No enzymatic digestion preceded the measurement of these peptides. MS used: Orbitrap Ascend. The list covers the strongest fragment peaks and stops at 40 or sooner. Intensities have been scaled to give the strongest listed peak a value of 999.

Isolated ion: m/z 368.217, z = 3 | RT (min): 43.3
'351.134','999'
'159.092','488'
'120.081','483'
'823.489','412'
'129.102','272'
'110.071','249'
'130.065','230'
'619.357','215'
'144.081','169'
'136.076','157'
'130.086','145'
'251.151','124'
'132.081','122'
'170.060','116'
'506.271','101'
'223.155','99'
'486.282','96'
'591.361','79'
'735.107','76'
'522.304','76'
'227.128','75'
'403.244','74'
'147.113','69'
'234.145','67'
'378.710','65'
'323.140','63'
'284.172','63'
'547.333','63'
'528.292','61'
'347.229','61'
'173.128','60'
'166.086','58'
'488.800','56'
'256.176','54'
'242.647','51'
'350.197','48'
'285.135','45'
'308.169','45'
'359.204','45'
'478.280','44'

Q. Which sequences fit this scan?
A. RTTFLHISK
Reliability: confident, 99%

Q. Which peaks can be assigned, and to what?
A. 110.07 [imm(H)] | 120.08 [imm(F)] | 129.10 [y1-H2O] | 130.09 [y1-NH3] | 147.11 [y1] | 234.15 [y2] | 242.65 [y4^2] | 347.23 [y3] | 359.20 [b3] | 378.71 [b6^2] | 478.28 [a4] | 506.27 [b4] | 591.36 [a5] | 619.36 [b5]

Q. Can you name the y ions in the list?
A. y1, y2, y3 and y4.

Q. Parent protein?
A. 1-acyl-sn-glycerol-3-phosphate acyltransferase beta (AGPAT2, O15120), residues 253 to 261.

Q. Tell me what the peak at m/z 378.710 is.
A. m/z 378.710 is assigned as b6^2, that is, the first 6 residues (RTTFLH), charge 2+.

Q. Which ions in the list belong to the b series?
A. b3, b4, b5 and b6.